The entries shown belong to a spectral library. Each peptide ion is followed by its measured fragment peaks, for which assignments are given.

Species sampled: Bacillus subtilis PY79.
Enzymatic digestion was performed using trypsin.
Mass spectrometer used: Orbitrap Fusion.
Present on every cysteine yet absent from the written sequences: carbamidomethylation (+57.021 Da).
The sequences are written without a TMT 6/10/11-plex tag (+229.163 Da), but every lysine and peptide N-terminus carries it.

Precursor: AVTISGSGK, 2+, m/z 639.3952
110.072 4
176.160 4
188.160 4
230.171 33 cleaved tag
238.094 6
248.181 14
259.266 100
273.213 9 a1
301.208 23 b1
315.261 1
337.163 1
372.282 7 a2
376.277 11 y1
400.277 15 b2
418.737 1
419.190 2
427.743 2
433.299 6 y2
457.299 3
473.330 21 a3
483.314 3 b3-H2O
501.325 19 b3
506.259 3
520.331 5 y3
560.362 4
577.353 10 y4
586.415 3 a4
596.399 4 b4-H2O
607.351 2
607.851 9
614.410 8 b4
630.391 3 precursor-H2O²⁺
646.374 2 y5-H2O
664.385 22 y5
667.376 5
688.421 2
701.442 7 b5
720.386 1
728.393 1
758.463 4 b6
766.443 3
775.453 2
777.469 10 y6
810.474 2
817.501 1 a7
835.466 5
845.495 3 b7
853.475 7
860.507 1 y7-H2O
878.517 17 y7
902.517 2 b8
920.526 2
952.544 2
963.531 2
977.585 10 y8
1021.562 2
1048.623 7
1056.569 6
1076.635 2
1090.638 1
1101.649 3
1102.641 4
1119.654 48
1233.768 3
Conf.: 0.99

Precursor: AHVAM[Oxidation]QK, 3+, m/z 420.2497
101.071 2 imm Q
110.071 22 imm H
136.076 1
138.055 3
155.082 2
167.093 2
175.119 4
176.160 4
178.231 4
188.160 3
203.081 4
209.140 1
230.170 30 cleaved tag
244.158 1 y2-NH3²⁺
247.159 3
247.197 1
248.181 29
259.197 3
259.262 43
259.274 47
273.213 7 a1
276.672 1
287.192 11
289.207 2
294.190 1
299.670 2
301.208 25 b1
304.219 3
321.195 2
329.708 2
345.219 1
346.209 1
369.246 2
376.276 26 y1
410.272 42 a2
436.253 2
436.754 3
438.267 100 b2
486.325 2 y2-H2O
487.309 15 y2-NH3
489.267 5
504.335 17 y2
509.340 12 a3
514.274 1
514.320 2
517.262 3
537.336 19 b3
560.349 2
587.320 1
587.372 18 y3-CH4SO
592.352 1
608.372 10 b4
623.351 4
626.325 11
651.372 1 y3
658.409 10 y4-CH4SO
722.408 1 y4
751.418 3
776.402 4
865.451 1 b6-H2O
866.441 3 b6-NH3
873.517 3
908.546 6
1023.573 6
Conf.: 0.99